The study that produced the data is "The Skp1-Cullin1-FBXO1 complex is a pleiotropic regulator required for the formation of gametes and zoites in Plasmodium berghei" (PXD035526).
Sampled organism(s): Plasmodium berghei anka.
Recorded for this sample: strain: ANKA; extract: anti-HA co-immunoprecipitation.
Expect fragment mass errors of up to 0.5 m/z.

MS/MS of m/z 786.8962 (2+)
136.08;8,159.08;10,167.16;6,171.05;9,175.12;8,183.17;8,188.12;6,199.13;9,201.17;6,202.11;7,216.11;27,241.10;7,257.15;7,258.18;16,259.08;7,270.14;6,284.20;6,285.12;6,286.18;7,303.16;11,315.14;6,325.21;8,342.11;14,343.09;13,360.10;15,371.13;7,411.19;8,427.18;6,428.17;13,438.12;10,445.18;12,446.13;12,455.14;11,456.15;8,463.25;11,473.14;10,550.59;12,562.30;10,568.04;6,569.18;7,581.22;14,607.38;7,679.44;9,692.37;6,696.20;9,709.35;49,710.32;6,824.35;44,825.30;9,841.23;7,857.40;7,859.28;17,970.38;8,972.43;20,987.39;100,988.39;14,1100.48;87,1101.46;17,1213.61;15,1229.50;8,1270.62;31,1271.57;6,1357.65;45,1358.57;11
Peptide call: TNSGLLYDFVC[Carbamidomethyl]RK
Confidence: near certain, 99%
Modified residues: carbamidomethylation on C11; Molecular formula: C69H109N19O21S; Monoisotopic mass: 1571.7766 Da; Mass error: +0.8 ppm; Intensity explained: 67%; Bond coverage: 9 of 12; Residues whose order the peaks leave open: T1-N2, C11-K13
Peaks accounted for:
136.08;8 = immonium Y,159.08;10 = unknown,167.16;6 = unknown,171.05;9 = unknown,175.12;8 = unknown,183.17;8 = unknown,188.12;6 = a2,199.13;9 = b2-NH3,201.17;6 = unknown,202.11;7 = unknown,216.11;27 = b2,241.10;7 = unknown,257.15;7 = unknown,258.18;16 = unknown,259.08;7 = unknown,270.14;6 = unknown,284.20;6 = unknown,285.12;6 = unknown,286.18;7 = unknown,303.16;11 = y2 or b3,315.14;6 = unknown,325.21;8 = unknown,342.11;14 = b4-H2O,343.09;13 = unknown,360.10;15 = b4,371.13;7 = unknown,411.19;8 = unknown,427.18;6 = unknown,428.17;13 = unknown,438.12;10 = unknown,445.18;12 = a5 or y3-H2O,446.13;12 = unknown,455.14;11 = b5-H2O,456.15;8 = unknown,463.25;11 = y3,473.14;10 = b5,550.59;12 = unknown,562.30;10 = y4,568.04;6 = unknown,569.18;7 = b6-NH3,581.22;14 = unknown,607.38;7 = y9²⁺,679.44;9 = y11²⁺,692.37;6 = y5-NH3,696.20;9 = unknown,709.35;49 = y5,710.32;6 = y5 M+1,824.35;44 = y6,825.30;9 = y6 M+1,841.23;7 = unknown,857.40;7 = unknown,859.28;17 = unknown,970.38;8 = y7-NH3,972.43;20 = unknown,987.39;100 = y7,988.39;14 = y7 M+1,1100.48;87 = y8,1101.46;17 = y8 M+1,1213.61;15 = y9,1229.50;8 = unknown,1270.62;31 = y10,1271.57;6 = y10 M+1,1357.65;45 = y11,1358.57;11 = y11 M+1